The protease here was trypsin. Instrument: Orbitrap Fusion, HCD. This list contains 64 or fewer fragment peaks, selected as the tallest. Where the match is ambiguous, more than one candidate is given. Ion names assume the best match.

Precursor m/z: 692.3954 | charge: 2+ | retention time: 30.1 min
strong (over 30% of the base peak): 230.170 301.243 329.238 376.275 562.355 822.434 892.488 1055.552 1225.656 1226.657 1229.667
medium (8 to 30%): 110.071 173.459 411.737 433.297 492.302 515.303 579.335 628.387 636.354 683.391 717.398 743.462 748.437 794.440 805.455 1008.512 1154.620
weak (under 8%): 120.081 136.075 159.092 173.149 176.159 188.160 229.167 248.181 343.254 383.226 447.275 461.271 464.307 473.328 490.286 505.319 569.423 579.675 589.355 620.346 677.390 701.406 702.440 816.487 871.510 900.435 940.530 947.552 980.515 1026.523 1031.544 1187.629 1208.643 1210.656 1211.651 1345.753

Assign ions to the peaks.
- 136.075: Imm-Y
- 159.092: Imm-W
- 230.170: whole tag
- 301.243: a_1
- 329.238: b_1
- 376.275: y_1
- 464.307: a_2
- 492.302: b_2
- 562.355: y_2
- 579.335: b_3
- 636.354: b_4
- 683.391: parent-18^2+
- 748.437: y_3
- 794.440: a_5
- 805.455: y_4
- 822.434: b_5
- 892.488: y_5
- 980.515: a_6
- 1008.512: b_6
- 1055.552: y_6

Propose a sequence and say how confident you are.
(tmt)-VYSGWWK(tmt)
Reliability: 99%

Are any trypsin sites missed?
None.

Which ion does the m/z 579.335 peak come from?
m/z 579.335 is b_3: the first 3 residues (VYS), charge 1+.